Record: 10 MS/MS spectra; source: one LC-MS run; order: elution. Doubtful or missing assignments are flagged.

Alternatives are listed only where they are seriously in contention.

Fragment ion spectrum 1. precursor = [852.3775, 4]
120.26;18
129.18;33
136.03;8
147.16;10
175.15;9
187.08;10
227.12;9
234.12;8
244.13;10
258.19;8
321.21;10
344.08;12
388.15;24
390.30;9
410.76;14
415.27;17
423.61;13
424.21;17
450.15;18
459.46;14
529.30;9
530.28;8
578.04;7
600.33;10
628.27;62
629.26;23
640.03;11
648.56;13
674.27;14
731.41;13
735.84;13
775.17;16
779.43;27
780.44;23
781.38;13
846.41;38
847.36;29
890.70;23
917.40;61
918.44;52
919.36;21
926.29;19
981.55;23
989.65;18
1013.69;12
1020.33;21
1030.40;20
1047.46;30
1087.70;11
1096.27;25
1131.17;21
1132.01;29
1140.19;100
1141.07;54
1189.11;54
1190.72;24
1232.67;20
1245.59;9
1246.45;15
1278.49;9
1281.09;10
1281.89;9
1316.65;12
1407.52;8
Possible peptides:
#1 KQGTNVFAALGEDQS(ph)DEEEEEQISNKESSK (very likely, 90%)
Modified residues: phosphorylation on S15 | Formula: C136H217N38O62P | Bonds covered: 18 of 29 | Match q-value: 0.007 | From protein: ATP-binding cassette sub-family F member 1 (abcf1.L, Q66J73) | Species: Xenopus laevis
Labelled peaks:
129.18 → b2++ or y1-H2O+
147.16 → y1+
234.12 → y2+
321.21 → y3+
388.15 → b7++
390.30 → y7++
415.27 → b4+
423.61 → b8++
450.15 → y4+
459.46 → b9++
529.30 → b5+
578.04 → y5+
628.27 → b6+
629.26 → b6+ M+1
640.03 → y11++
674.27 → y6-H2O+
775.17 → b7+
779.43 → y7+
846.41 → b8+
890.70 → y15++
917.40 → b9+
989.65 → y17-H3PO4++
1020.33 → y9+
1030.40 → b10+
1096.27 → y18++
1140.19 → y20-H3PO4++
1189.11 → y20++
1245.59 → y21++
1278.49 → y11+
1281.09 → y22++
1316.65 → y23++
1407.52 → y12+

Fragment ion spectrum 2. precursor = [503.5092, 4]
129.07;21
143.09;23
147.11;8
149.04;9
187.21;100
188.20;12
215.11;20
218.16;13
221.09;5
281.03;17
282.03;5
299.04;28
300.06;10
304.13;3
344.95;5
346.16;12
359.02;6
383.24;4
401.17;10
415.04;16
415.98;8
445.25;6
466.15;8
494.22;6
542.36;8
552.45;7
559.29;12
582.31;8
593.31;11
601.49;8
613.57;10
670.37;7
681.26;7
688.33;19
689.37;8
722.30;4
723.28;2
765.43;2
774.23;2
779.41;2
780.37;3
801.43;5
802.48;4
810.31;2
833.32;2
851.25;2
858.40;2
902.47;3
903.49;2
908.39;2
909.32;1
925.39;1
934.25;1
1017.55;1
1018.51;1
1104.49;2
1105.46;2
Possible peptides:
#1 TITLEVEPSDTIENVKAK with an aluminium ion in place of three protons (+23.958 Da); the site is not settled (very likely, 90%)
Labelled peaks:
129.07 → y1-H2O+
147.11 → y1+
187.21 → a2+
215.11 → b2+
218.16 → y2+
346.16 → y3+
445.25 → y4+
542.36 → y5-NH3+
559.29 → y5+
582.31 → b5+
601.49 → y11++
670.37 → y6-H2O+
681.26 → b6+
688.33 → y6+
689.37 → y6+ M+1
801.43 → y7+
810.31 → b7+
833.32 → b15++
902.47 → y8+
903.49 → y8+ M+1
1017.55 → y9+
1018.51 → y9+ M+1
1104.49 → y10+
1105.46 → y10+ M+1

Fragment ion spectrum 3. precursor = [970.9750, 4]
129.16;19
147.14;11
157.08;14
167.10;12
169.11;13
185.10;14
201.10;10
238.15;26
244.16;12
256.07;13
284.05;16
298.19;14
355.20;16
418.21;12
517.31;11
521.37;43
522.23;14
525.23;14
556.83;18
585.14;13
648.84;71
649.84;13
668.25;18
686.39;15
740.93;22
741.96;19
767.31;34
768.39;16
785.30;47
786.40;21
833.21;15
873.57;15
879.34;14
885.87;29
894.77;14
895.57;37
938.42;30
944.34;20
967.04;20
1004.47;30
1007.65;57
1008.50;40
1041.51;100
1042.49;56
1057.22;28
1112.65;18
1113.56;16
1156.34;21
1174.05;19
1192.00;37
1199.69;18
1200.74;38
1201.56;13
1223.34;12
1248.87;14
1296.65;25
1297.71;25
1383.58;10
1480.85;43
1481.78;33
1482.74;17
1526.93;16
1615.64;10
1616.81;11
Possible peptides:
#1 PGEATETVPAAEQELHQPQVESAPSPSAPAEGAVVAEAK isolated at M+1 (long shot, 30%)
#2 PGEATETVPAAEQELHQ(deam)PQVESAPSPSAPAEGAVVAEAK (long shot, 20%)
#3 PGEATETVPAAEQ(deam)ELHQPQVESAPSPSAPAEGAVVAEAK (long shot, 20%)
#4 PGEATETVPAAEQELHQPQ(deam)VESAPSPSAPAEGAVVAEAK (long shot, 10%)
From protein: Nascent polypeptide-associated complex subunit alpha isoform X1 (naca.S, A0A8J1MBE5) | Species: Xenopus laevis
Labelled peaks for the first candidate:
129.16 → y1-H2O+
147.14 → y1+
201.10 → y2-NH3+
256.07 → a3+
284.05 → b3+
355.20 → b4+
418.21 → y4+
517.31 → y5+
521.37 → y11++
556.83 → y12++
585.14 → b6+
648.84 → y14++
668.25 → b7-H2O+
686.39 → b7+
740.93 → y16++
767.31 → b8-H2O+
768.39 → b8-H2O+ M+1
785.30 → b8+
786.40 → b8+ M+1
873.57 → y9+
944.34 → y10+
1007.65 → b19++
1041.51 → y11+
1042.49 → y11+ M+1
1057.22 → b20++
1112.65 → y12+ or b21-H2O++
1192.00 → b23-H2O++ or b23-NH3++
1199.69 → y13+
1200.74 → b23++
1248.87 → b24++
1296.65 → y14+
1383.58 → y15+
1480.85 → y16+
1481.78 → y16+ M+1

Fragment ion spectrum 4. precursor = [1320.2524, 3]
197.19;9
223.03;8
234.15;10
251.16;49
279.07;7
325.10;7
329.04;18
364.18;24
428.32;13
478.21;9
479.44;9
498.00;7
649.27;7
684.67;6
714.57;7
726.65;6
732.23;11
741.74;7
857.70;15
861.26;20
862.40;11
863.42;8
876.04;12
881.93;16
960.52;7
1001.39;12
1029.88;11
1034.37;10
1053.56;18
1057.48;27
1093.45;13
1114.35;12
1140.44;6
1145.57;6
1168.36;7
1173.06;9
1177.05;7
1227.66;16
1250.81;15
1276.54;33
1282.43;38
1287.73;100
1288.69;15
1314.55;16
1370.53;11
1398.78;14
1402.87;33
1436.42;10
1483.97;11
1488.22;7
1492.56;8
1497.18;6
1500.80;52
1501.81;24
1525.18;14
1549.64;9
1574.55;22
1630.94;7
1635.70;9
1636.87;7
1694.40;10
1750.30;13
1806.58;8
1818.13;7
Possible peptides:
#1 IHINNGPDPVFATEEVNKEEQEGS(ph)DEEWEQVGPR (toss-up, 55%)
#2 IHINNGPDPVFAT(ph)EEVNKEEQEGSDEEWEQVGPR (long shot, 10%)
These differ only in where the modification sits.
Labelled peaks for the first candidate:
223.03 → a2+
251.16 → b2+
279.07 → y5++
325.10 → b6++
329.04 → y3+
364.18 → b3+
428.32 → y4+
478.21 → b4+
649.27 → b6+
861.26 → b8+
862.40 → b8+ M+1
1001.39 → y25+++
1057.48 → b10+
1114.35 → y19-H3PO4++
1227.66 → y20++
1276.54 → y33-H2O+++
1282.43 → y33+++
1287.73 → p-H3PO4+++
1314.55 → p-H2O+++
1370.53 → y12-H3PO4+
1402.87 → y24-H3PO4++
1500.80 → y26-H3PO4++ or y25++
1549.64 → y26++

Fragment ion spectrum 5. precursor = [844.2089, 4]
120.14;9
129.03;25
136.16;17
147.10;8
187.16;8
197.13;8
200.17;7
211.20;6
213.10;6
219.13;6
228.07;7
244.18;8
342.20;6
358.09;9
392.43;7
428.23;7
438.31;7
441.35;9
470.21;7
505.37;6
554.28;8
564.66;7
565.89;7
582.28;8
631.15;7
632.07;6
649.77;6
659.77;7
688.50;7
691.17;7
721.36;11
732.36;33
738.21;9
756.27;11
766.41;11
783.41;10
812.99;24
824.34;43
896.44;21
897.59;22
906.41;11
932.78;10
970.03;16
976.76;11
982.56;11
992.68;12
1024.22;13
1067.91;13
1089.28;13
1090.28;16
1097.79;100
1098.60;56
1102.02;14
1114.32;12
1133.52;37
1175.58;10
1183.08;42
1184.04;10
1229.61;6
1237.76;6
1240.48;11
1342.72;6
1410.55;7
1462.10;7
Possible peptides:
#1 INNVIDNLIVAPGTFEVQIEEVRQVGSYKK isolated at M+1 (likely, 75%)
Labelled peaks:
120.14 → imm(F)
129.03 → y1-H2O+
136.16 → imm(Y)
147.10 → y1+
200.17 → a2+
211.20 → b2-NH3+
228.07 → b2+
342.20 → b3+
438.31 → y3+
441.35 → b4+
554.28 → b5+
582.28 → y5+
732.36 → y19+++
766.41 → b7-NH3+
783.41 → b7+
896.44 → b8+ or y15++
992.68 → b9-NH3+
1097.79 → y19++
1133.52 → y20++
1175.58 → y10-H2O+
1183.08 → y21++
1410.55 → y25++

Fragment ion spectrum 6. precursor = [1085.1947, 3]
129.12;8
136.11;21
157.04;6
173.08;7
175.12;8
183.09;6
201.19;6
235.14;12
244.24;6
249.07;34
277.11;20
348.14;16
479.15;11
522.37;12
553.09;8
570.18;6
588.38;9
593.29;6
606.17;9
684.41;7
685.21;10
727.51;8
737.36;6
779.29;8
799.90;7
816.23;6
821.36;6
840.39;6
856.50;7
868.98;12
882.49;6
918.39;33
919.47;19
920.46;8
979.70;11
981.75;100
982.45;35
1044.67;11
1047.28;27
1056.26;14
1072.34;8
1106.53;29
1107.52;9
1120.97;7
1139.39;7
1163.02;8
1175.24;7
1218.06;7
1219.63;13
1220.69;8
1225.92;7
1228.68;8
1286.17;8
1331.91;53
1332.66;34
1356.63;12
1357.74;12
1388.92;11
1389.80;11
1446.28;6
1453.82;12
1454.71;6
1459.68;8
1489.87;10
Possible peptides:
#1 IYAEDPD(-h2o)NNFMPGAGPLLHLSTPPSDVFTR (likely, 65%)
#2 IYAED(-h2o)PDNNFMPGAGPLLHLSTPPSDVFTR (long shot, 15%)
These differ only in where the modification sits.
Labelled peaks for the first candidate:
136.11 → imm(Y)
157.04 → y1-H2O+
175.12 → y1+
249.07 → a2+
277.11 → b2+
348.14 → b3+
522.37 → y4+
821.36 → y7+
840.39 → y15++
868.98 → y16++
918.39 → y8+
919.47 → y8+ M+1
981.75 → y19++
1047.28 → y20++
1106.53 → y10+
1107.52 → y10+ M+1
1219.63 → y11+
1220.69 → y11+ M+1
1331.91 → y25++
1356.63 → y12+
1357.74 → b26-H2O++
1388.92 → y26++
1453.82 → y27++
1489.87 → b28++

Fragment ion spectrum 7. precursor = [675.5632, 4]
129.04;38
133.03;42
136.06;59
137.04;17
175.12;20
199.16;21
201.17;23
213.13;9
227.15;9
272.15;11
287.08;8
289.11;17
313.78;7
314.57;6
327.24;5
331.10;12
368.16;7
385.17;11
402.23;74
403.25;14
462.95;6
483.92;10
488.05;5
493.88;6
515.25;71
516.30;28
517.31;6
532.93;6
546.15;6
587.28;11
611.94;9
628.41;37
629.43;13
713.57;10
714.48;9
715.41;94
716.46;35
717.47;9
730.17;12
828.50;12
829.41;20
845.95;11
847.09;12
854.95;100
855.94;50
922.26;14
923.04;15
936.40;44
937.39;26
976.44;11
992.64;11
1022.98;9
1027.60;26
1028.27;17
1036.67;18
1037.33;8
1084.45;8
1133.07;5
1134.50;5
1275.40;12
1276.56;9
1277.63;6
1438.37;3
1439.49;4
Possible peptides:
#1 CCTKPE(-h2o)SERM(ox)PCTEDYLSLILNR (long shot, 30%)
#2 CCT(-h2o)KPESERM(ox)PCTEDYLSLILNR (long shot, 15%)
#3 CCTKPESERM(ox)PCT(-h2o)EDYLSLILNR (long shot, 15%)
#4 CCTKPESERM(ox)PCTED(-h2o)YLSLILNR (long shot, 10%)
These differ only in where the modification sits.
Labelled peaks for the first candidate:
136.06 → imm(Y)
175.12 → y1+
272.15 → y2-NH3+
289.11 → y2+
385.17 → y3-NH3+
402.23 → y3+
403.25 → y3+ M+1
515.25 → y4+
516.30 → y4+ M+1
628.41 → y5+
629.43 → y5+ M+1
715.41 → y6+
716.46 → y6+ M+1
828.50 → y7+
845.95 → b15-H2O++
854.95 → b15++
936.40 → b16++
976.44 → y16-NH3++ or y16-H2O++
1027.60 → b18-H2O++
1036.67 → b18++

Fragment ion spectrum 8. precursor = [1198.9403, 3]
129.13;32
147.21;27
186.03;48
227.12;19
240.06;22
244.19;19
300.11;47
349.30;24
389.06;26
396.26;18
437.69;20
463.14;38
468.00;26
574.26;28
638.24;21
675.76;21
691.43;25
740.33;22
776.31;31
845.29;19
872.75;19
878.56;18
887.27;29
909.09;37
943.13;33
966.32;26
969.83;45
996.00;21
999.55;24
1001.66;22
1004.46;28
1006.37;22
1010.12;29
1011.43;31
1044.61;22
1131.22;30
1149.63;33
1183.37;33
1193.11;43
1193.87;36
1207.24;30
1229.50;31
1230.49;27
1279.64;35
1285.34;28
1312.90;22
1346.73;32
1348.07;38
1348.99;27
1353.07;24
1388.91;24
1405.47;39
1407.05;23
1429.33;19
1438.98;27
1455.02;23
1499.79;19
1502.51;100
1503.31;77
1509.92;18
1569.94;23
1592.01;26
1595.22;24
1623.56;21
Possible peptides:
#1 NANYKPVLVTEITDELHFYVQDVETGTQLEK isolated at M+1 (near certain, 99%)
Modified residues: none | Formula: C161H249N39O54 | Bonds covered: 11 of 30 | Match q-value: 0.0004
Labelled peaks:
129.13 → y1-H2O+
147.21 → y1+
186.03 → b2+
300.11 → b3+
389.06 → y3+ or y7++
463.14 → b4+
574.26 → b5-NH3+
776.31 → y7+
969.83 → b17++ or y25+++
999.55 → b9+
1004.46 → y9+
1044.61 → y27+++
1183.37 → y20++
1346.73 → y12+
1348.07 → y23++
1502.51 → y26++

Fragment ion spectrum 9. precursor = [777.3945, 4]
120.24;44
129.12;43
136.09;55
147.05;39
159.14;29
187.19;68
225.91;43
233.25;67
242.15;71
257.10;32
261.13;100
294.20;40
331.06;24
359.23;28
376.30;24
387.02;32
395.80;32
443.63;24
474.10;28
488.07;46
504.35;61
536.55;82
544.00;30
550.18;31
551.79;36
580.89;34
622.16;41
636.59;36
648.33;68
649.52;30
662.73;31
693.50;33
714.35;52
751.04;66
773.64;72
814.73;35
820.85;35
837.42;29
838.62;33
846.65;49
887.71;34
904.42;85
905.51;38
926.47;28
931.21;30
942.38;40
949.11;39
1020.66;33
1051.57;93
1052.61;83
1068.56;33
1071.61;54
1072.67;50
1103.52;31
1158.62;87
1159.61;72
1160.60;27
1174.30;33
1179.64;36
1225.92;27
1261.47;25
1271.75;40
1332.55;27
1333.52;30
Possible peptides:
#1 SGEGMGIRLDSASAFQ(deam)GAVISPHYDSLLVK (likely, 65%)
#2 SGEGMGIRLDSASAFQGAVISPHYDSLLVK isolated at M+1 (long shot, 15%)
The 1 Da shift has two readings: isotope or deamidation.
Labelled peaks for the first candidate:
120.24 → imm(F)
129.12 → y1-H2O+
136.09 → imm(Y)
147.05 → y1+
331.06 → b4+
359.23 → y3+
814.73 → y15++
837.42 → y7+
926.47 → y26+++
1071.61 → y9+
1103.52 → b11+ or y21++
1158.62 → y10+
1159.61 → y10+ M+1
1261.47 → b13+
1271.75 → y11+
1332.55 → b14+

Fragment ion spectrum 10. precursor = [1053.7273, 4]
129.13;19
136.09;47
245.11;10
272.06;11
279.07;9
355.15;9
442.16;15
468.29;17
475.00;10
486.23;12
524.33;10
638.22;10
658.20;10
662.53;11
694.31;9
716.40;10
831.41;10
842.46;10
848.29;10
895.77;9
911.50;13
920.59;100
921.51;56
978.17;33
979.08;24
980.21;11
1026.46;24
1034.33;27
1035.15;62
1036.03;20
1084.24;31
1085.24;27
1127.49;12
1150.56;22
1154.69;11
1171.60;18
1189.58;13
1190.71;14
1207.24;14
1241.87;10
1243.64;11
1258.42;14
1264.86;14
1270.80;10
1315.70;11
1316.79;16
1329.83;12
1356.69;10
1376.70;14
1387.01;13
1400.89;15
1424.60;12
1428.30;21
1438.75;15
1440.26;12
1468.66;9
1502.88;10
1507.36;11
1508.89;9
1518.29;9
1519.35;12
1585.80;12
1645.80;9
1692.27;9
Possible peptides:
#1 LGTITPDGGDVYSYDEDDMVLDPN(deam)LAEHLSHFGIDMMK (toss-up, 45%)
#2 LGTITPDGGDVYSYDEDDMVLDPNLAEHLSHFGIDMMK isolated at M+1 (long shot, 15%)
The 1 Da shift has two readings: isotope or deamidation.
Labelled peaks for the first candidate:
129.13 → y1-H2O+
136.09 → imm(Y)
272.06 → b3+
468.29 → b5-H2O+
486.23 → b5+
524.33 → y4+
694.31 → y6+
978.17 → y8+
979.08 → y8+ M+1
1026.46 → b11+
1035.15 → y18++
1084.24 → y19++
1171.60 → b12-H2O+
1189.58 → b12+
1315.70 → y11+
1329.83 → y23++
1387.01 → y24++
1440.26 → b27-H2O++
1468.66 → y25++
1508.89 → b28-H2O++

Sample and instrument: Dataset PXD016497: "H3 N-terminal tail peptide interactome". Organism(s): Xenopus laevis. Sample conditions: material: egg extract; extract: biotinylated H3.3 N-terminal tail peptide pull-down, streptavidin beads. The digesting enzyme was trypsin. Mass spectrometer: Orbitrap Fusion. Fragmentation method: HCD. Fragment m/z values are accurate only to about 0.5.